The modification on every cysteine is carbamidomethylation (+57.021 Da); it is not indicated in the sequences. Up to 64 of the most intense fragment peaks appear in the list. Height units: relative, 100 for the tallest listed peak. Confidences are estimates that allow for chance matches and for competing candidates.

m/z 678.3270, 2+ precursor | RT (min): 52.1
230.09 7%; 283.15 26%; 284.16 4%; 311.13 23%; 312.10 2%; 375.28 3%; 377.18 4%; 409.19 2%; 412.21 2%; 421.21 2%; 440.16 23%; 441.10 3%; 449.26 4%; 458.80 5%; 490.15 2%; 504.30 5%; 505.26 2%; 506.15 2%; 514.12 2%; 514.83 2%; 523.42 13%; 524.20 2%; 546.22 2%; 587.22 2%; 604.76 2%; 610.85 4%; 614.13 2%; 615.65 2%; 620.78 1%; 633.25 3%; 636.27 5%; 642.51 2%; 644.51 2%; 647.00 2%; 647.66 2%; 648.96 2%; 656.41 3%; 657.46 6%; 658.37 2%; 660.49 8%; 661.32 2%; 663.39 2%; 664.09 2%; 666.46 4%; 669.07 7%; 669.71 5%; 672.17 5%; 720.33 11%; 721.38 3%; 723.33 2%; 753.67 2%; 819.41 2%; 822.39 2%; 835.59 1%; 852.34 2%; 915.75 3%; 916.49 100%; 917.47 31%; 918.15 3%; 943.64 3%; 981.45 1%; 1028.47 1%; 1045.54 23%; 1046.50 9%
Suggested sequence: FYEPVSEESIR
Confidence: secure, 99%
Also possible: none found
Molecular formula: C61H90N14O21
Theoretical neutral mass: 1354.6405 Da
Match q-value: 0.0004
Protein's organism: Escherichia coli
Order not fixed by the main ion series: P4-V5, S9-R11
Labelled peaks:
- y8, 916.49
- y8 13C, 917.47
- a2, 283.15
- y9, 1045.54
- b3, 440.16
- b2, 311.13
- y9(2+), 523.42
- y6, 720.33
- y9 13C, 1046.50
- b5, 636.27
- y4, 504.30
- y8(2+), 458.80
- y5, 633.25
- b3 13C, 441.10
- y3, 375.28
- y6 13C, 721.38
- y10(2+), 604.76
- b7, 852.34
- b6, 723.33
- y4 13C, 505.26
- b8, 981.45

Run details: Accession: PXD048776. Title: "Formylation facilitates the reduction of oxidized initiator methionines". In terms of species, the sample is from Escherichia coli. Sample details: method: C18 nanoLC, Orbitrap Fusion Lumos, positive mode, DDA CID. Proteins were cut into peptides with trypsin. Which fragmentation method? CID. Fragment m/z values are accurate only to about 0.5.